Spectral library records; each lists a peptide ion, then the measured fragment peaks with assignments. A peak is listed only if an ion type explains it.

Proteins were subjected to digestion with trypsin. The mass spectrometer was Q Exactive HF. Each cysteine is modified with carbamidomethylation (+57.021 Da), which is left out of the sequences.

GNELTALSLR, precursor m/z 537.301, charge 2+
> 155.044 ... 59 "b2-17"
> 172.070 ... 312 "b2"
> 173.127 ... 209 "internal-LS-28"
> 175.118 ... 416 "y1"
> 187.142 ... 27 "internal-LT-28"
> 197.127 ... 87 "internal-LT-18"
> 201.122 ... 317 "internal-LS"
> 215.137 ... 140 "internal-LT"
> 243.132 ... 112 "internal-EL"
> 284.085 ... 167 "b3-17"
> 301.112 ... 304 "b3"
> 375.233 ... 206 "y3"
> 488.315 ... 265 "y4"
> 559.352 ... 331 "y5"
> 660.399 ... 999 "y6"
> 773.482 ... 400 "y7"
> 902.530 ... 182 "y8"
ID confidence: 0.99